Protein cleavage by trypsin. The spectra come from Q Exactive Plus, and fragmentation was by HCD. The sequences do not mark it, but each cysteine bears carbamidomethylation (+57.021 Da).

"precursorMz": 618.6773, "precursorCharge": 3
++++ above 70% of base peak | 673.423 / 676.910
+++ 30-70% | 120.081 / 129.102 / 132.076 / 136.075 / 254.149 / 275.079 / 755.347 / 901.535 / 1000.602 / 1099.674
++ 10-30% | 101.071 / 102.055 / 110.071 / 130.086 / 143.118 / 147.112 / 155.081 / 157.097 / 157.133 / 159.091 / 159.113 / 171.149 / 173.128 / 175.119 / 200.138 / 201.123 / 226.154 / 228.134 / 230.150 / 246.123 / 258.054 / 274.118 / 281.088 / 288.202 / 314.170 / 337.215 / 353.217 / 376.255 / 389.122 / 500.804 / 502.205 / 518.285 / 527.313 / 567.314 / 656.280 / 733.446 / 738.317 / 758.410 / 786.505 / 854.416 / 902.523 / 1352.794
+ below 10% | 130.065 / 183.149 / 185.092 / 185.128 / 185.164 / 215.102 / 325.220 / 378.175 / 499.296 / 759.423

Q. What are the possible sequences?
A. NCNLPGVVVDLPTVTKK (confidence 0.99)

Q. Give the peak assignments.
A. 129.10 y1-H2O, 130.09 y1-NH3, 147.11 y1, 155.08 internal PG, 157.10 internal GV, 173.13 internal TV-CO, 200.14 internal NL-CO, 201.12 internal TV, 215.10 internal VD, 228.13 internal NL, 230.15 internal TK, 254.15 internal PGV, 258.05 b2-NH3, 275.08 b2, 314.17 internal VVD, 337.22 y6++, 353.22 internal PGVV, 376.26 y3, 389.12 b3, 500.80 y9++, 502.21 b4, 527.31 y15+++, 567.31 internal PGVVVD, 656.28 b6, 673.42 y6, 676.91 y13++, 733.45 y14++, 738.32 b7-NH3, 755.35 b7, 786.51 y7, 854.42 b8, 901.54 y8, 1000.60 y9, 1099.67 y10